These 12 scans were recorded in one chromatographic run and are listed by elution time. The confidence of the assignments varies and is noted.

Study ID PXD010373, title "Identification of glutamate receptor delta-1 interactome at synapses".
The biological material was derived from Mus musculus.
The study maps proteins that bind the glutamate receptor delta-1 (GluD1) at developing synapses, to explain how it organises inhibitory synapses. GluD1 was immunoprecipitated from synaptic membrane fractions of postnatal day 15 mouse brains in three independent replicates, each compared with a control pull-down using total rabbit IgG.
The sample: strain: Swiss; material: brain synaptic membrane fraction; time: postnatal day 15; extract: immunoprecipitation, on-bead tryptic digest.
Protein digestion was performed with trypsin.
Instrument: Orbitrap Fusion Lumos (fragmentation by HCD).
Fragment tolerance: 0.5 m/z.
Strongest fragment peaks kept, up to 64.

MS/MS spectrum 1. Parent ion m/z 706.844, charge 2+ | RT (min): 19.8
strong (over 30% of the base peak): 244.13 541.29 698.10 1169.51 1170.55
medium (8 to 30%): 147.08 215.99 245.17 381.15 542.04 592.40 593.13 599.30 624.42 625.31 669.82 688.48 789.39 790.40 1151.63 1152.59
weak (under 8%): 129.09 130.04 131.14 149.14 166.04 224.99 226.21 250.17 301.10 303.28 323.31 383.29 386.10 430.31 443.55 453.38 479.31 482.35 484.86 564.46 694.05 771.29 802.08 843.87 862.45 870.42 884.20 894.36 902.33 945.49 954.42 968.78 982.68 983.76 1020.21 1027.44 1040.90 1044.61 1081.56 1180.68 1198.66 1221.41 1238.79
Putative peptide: SQSFTHTPPADPK, probability 0.99
Intensity explained: 61%
Protein match: Centrosomal protein of 170 kDa protein B (Cep170b, Q80U49)
Measured neutral mass: 1411.673 Da
Stretches of unproven order: S1-Q2, S3-F4, A10-D11
Peak annotations: 129.09 y1-H2O; 147.08 y1; 215.99 b2; 226.21 y2-H2O; 244.13 y2; 430.31 y4; 482.35 y9²⁺; 599.30 y11²⁺; 624.42 y6; 625.31 y6+i; 688.48 b6; 698.10 prec-H2O²⁺; 771.29 b7-H2O; 789.39 b7; 790.40 b7+i; 862.45 y8; 945.49 y9-H2O; 1151.63 b11-H2O; 1152.59 b11-NH3; 1169.51 b11; 1170.55 b11+i

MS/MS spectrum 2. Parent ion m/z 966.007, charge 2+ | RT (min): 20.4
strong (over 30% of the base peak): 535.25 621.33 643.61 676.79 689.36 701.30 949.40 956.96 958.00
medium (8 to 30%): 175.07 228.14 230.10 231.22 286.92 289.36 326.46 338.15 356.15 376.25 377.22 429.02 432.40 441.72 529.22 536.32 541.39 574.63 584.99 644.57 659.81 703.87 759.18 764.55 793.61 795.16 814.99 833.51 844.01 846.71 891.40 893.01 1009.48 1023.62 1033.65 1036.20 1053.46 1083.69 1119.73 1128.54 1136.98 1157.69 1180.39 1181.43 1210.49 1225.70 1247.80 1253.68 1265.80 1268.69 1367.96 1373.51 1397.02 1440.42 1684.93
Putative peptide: unassigned
Measured neutral mass: 1929.999 Da

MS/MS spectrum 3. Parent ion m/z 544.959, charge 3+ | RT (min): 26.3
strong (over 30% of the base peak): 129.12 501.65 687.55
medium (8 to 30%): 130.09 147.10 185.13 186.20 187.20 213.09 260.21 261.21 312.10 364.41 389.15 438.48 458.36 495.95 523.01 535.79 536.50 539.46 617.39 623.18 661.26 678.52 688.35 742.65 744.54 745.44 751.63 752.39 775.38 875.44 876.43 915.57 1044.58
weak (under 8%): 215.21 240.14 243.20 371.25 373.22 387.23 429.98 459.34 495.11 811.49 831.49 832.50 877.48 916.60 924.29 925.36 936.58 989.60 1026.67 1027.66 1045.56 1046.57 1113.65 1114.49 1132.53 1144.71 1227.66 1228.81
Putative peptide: MKETVEGLQDKLNK, probability 0.99
Intensity explained: 56%
Measured neutral mass: 1631.855 Da
Stretches of unproven order: T4-V5, D10-L12
Peak annotations: 129.12 y1-H2O; 147.10 y1; 260.21 b2; 261.21 y2; 371.25 b3-H2O; 373.22 y6²⁺; 389.15 b3; 429.98 y7²⁺; 458.36 y8²⁺ or b12³⁺; 501.65 y13³⁺; 523.01 y9²⁺; 617.39 y5; 623.18 y11²⁺; 687.55 y12²⁺; 742.65 y13-H2O²⁺; 745.44 y6; 751.63 y13²⁺; 775.38 b7; 915.57 y8; 916.60 y8+i; 1027.66 y9-NH3; 1044.58 y9; 1045.56 y9+i

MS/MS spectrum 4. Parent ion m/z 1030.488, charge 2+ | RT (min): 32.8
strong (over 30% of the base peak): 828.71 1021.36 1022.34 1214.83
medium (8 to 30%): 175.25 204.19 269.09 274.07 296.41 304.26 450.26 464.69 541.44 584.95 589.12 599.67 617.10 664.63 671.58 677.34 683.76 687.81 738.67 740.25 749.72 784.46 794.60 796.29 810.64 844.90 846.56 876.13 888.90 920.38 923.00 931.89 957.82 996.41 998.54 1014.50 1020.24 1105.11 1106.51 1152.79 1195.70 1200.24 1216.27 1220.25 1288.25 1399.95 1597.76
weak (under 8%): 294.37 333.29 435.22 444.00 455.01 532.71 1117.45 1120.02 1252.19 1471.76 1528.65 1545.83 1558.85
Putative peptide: EGMSPSEKPAWAKEVEER, probability 0.99
Intensity explained: 30%
Protein match: Traf2 and NCK-interacting protein kinase (Tnik, P83510)
Measured neutral mass: 2058.961 Da
Stretches of unproven order: E1-S4, E7-K8, W11-K13, V15-E16
Peak annotations: 175.25 y1; 304.26 y2; 589.12 b6; 828.71 y14²⁺; 846.56 b8; 996.41 b10-H2O; 1014.50 b10; 1021.36 prec-H2O²⁺; 1117.45 y9; 1214.83 y10; 1399.95 b13; 1471.76 y12; 1528.65 b14; 1558.85 y13

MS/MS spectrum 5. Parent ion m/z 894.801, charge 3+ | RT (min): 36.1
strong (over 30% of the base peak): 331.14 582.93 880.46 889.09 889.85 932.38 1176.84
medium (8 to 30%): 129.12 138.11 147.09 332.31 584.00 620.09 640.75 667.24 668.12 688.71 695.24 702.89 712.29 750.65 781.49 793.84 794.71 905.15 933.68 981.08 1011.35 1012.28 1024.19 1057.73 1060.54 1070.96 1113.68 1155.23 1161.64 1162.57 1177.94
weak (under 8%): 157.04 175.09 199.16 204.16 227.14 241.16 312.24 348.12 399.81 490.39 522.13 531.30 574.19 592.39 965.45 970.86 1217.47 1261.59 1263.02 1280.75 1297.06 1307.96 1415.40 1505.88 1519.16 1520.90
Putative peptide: QVMGLITHTDSPYIRALGFMYIR, probability 0.90
Intensity explained: 30%
Protein match: Pre-mRNA-splicing factor 38B (Prpf38b, Q80SY5)
Measured neutral mass: 2681.381 Da
Stretches of unproven order: Q1-H8, T9-D10, Y13-I22
Peak annotations: 157.04 y1-H2O; 175.09 y1; 331.14 a3; 592.39 b11²⁺; 640.75 b12²⁺; 712.29 y5-NH3; 750.65 y12²⁺; 793.84 y13²⁺; 880.46 b8; 889.09 prec-H2O³⁺; 1012.28 y17-H2O²⁺; 1280.75 b12

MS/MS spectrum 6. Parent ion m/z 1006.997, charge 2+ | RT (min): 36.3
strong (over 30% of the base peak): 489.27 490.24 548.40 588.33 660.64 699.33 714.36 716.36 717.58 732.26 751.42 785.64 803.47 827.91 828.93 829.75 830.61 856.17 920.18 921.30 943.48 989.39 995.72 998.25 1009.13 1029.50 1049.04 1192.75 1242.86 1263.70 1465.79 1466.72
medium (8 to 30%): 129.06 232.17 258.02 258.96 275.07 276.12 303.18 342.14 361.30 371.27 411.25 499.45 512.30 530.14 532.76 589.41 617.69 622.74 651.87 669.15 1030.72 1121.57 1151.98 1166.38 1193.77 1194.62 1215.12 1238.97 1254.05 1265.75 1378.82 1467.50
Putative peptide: SSGAGSTSDAYTVIQVGREK, probability 0.99
Intensity explained: 42%
Protein match: Rab11 family-interacting protein 5 (Rab11fip5, Q8R361)
Measured neutral mass: 2011.979 Da
Stretches of unproven order: S6-T7, T12-I14, G17-R18, E19-K20
Peak annotations: 129.06 y1-H2O; 232.17 b3; 275.07 a4; 276.12 y2; 303.18 b4; 342.14 b5-H2O; 489.27 y4; 490.24 y4+i; 530.14 b7-H2O; 588.33 y5; 589.41 y5+i; 716.36 y6; 732.26 b9-H2O; 827.91 y15²⁺; 856.17 y16²⁺; 920.18 y18²⁺; 998.25 prec-H2O²⁺; 1029.50 y9; 1192.75 y10; 1193.77 y10+i; 1263.70 y11; 1378.82 y12; 1465.79 y13; 1466.72 y13+i

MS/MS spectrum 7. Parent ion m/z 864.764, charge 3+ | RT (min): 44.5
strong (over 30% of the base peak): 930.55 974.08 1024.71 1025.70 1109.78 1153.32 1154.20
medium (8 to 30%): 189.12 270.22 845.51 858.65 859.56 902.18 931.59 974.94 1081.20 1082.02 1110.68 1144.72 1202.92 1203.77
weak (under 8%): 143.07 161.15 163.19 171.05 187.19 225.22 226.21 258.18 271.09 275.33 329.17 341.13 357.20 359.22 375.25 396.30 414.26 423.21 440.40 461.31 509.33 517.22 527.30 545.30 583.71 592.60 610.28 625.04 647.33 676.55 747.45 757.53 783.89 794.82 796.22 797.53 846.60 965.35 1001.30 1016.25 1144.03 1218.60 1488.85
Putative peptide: STVSGLTSGSGGLGNVDEEPTSVTGRK, probability 0.99
Intensity explained: 58%
Protein match: Bridge-like lipid transfer protein family member 1 (Bltp1, A2AAE1)
Measured neutral mass: 2591.270 Da
Stretches of unproven order: S1-T2, G11-L13, G14-V16, D17-E19, P20-T21, S22-V23, T24-K27
Peak annotations: 161.15 a2; 171.05 b2-H2O; 189.12 b2; 270.22 b3-H2O; 357.20 b4-H2O; 375.25 b4; 414.26 b5-H2O; 461.31 y4; 527.30 b6-H2O; 545.30 b6; 647.33 y6; 845.51 y8; 858.65 y17²⁺; 902.18 y18²⁺; 930.55 y19²⁺; 974.08 y20²⁺; 1024.71 y21²⁺; 1081.20 y22²⁺; 1109.78 y23²⁺; 1153.32 y24²⁺; 1202.92 y25²⁺; 1218.60 y11; 1488.85 y14

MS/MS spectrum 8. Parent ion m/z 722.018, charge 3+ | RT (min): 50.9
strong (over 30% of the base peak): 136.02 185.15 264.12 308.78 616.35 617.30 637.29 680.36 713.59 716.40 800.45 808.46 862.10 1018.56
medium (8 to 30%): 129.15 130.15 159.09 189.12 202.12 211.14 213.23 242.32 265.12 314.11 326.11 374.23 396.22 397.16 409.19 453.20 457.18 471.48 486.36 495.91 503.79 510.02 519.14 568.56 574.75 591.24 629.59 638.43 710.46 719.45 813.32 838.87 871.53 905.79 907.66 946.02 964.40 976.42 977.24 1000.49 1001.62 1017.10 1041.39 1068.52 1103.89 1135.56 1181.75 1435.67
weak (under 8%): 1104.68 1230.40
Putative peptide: FRVENGSTDESAAALPGTWR, probability 0.99
Intensity explained: 30%
Protein match: GTPase-activating Rap/Ran-GAP domain-like protein 3 (Garnl3, Q3V0G7)
Measured neutral mass: 2163.032 Da
Stretches of unproven order: F1-V3, E4-T8, S11-A12, G17-R20
Peak annotations: 159.09 immonium W; 202.12 b3²⁺; 308.78 y5²⁺; 503.79 b9²⁺; 519.14 y4; 568.56 b10²⁺; 616.35 y5; 617.30 y5+i; 637.29 y12²⁺; 716.40 prec-H2O³⁺; 800.45 y7; 871.53 y8; 1135.56 b10; 1435.67 b14

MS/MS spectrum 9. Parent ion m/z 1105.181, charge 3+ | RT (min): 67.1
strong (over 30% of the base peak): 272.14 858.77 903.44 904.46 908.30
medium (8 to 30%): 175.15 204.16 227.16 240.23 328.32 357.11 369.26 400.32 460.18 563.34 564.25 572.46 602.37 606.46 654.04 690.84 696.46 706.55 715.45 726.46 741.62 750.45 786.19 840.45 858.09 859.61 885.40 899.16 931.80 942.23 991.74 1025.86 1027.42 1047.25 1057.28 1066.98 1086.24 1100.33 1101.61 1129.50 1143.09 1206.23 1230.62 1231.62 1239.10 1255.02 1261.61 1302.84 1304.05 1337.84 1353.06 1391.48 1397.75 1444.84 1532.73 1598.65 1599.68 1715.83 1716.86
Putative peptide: DTDRAASSVPETPTAVPAASSSSWDTYYQPR, probability 0.90
Intensity explained: 42%
Protein match: Phosphatidylserine lipase ABHD16A (Abhd16a, Q9Z1Q2)
Measured neutral mass: 3312.521 Da
Stretches of unproven order: T2-V9, P10-E11, P13-A15, P17-T26
Peak annotations: 175.15 y1; 272.14 y2; 400.32 y3; 563.34 y4; 726.46 y5; 750.45 b15²⁺; 858.77 y15²⁺; 885.40 b9-H2O; 903.44 b9; 904.46 b9+i; 908.30 y16²⁺; 1066.98 y30³⁺; 1129.50 b11; 1206.23 y22²⁺; 1230.62 b12; 1231.62 b12+i; 1598.65 b16; 1715.83 y15; 1716.86 y15+i

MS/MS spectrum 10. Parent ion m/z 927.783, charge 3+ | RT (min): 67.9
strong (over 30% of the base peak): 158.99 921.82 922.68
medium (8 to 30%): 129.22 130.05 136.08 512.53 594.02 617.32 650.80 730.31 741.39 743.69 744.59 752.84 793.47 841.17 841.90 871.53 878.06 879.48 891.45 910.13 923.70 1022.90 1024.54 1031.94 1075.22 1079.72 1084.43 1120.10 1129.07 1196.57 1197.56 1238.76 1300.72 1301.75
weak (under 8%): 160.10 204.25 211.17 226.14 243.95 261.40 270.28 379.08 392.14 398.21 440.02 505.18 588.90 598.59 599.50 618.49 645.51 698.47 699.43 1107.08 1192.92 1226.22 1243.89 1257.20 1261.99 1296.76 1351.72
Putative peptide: LRPISMPVEYNWVGDYEDPNKMK, probability 0.90
Intensity explained: 44%
Protein match: Connector enhancer of kinase suppressor of ras 2 (Cnksr2, Q80YA9)
Measured neutral mass: 2780.327 Da
Stretches of unproven order: L1-R2, P3-M6, V8-E9, G14-D15, Y16-D18, P19-K23
Peak annotations: 129.22 y1-H2O; 136.08 immonium Y; 158.99 immonium W; 270.28 b2; 398.21 b7²⁺; 512.53 b9²⁺; 594.02 b10²⁺; 617.32 y5; 618.49 y5+i; 650.80 b11²⁺; 698.47 b6; 741.39 y12²⁺; 743.69 b12²⁺; 793.47 b13²⁺; 879.48 b15²⁺; 921.82 prec-H2O³⁺; 1024.54 y8; 1196.57 y10; 1197.56 y10+i; 1300.72 b11

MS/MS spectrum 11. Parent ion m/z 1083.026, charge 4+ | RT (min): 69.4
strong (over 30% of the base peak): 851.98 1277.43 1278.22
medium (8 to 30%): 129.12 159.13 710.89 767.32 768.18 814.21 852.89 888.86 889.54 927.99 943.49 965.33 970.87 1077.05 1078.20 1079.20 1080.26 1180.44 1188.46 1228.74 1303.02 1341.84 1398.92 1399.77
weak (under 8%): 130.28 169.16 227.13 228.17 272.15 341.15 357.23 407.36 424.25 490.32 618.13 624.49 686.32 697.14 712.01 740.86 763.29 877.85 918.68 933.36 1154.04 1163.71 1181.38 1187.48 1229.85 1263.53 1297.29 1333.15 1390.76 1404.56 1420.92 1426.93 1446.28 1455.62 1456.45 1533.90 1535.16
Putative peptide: KVPVPEGLDLDAWINEPPSDSESEDEKPKAIFHEEEPR, probability 0.90
Intensity explained: 54%
Protein match: AP-3 complex subunit delta-1 (Ap3d1, O54774)
Measured neutral mass: 4328.075 Da
Stretches of unproven order: K1-V2, P3-V4, P5-D11, S19-E26, K27-I31, F32-E36, P37-R38
Peak annotations: 159.13 immonium W; 228.17 b2; 272.15 y2; 407.36 b4-NH3; 424.25 b4; 618.13 b12²⁺; 710.89 b13²⁺; 740.86 y12²⁺; 767.32 b14²⁺; 851.98 y22³⁺; 888.86 b16²⁺ or y23-H2O³⁺; 943.49 y7; 970.87 y16²⁺ or y25³⁺; 1163.71 b11; 1180.44 y20²⁺; 1228.74 y21²⁺; 1277.43 y22²⁺; 1303.02 b24²⁺ or y34³⁺; 1341.84 y23²⁺; 1398.92 y24²⁺; 1420.92 b13; 1446.28 y25-H2O²⁺; 1533.90 b14

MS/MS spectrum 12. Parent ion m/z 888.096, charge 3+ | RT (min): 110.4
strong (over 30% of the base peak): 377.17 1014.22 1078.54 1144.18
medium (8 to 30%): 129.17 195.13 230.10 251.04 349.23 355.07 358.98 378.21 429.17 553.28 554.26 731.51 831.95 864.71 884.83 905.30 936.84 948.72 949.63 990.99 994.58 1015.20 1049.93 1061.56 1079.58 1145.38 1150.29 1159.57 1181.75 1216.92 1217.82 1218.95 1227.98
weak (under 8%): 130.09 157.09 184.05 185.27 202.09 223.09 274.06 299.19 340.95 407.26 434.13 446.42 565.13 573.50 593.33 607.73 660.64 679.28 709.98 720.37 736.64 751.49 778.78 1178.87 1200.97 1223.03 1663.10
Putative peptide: NDFMGAMSFGVSELLKAPVDGWYK, probability 0.90
Intensity explained: 44%
Protein match: Protein kinase C gamma type (Prkcg, P63318)
Measured neutral mass: 2661.266 Da
Stretches of unproven order: N1-D2, M7-S8, G10-S12, E13-K16, A17-D20, G21-K24
Peak annotations: 129.17 y1-H2O; 202.09 a2; 230.10 b2; 349.23 a3; 377.17 b3; 378.21 b3+i; 553.28 y4; 565.13 b5; 709.98 y12²⁺; 831.95 y15²⁺; 864.71 b16²⁺; 905.30 y16²⁺; 948.72 y17²⁺ or b18²⁺; 1014.22 y18²⁺; 1049.93 y19²⁺; 1078.54 y20²⁺; 1159.57 y10-NH3; 1216.92 y22²⁺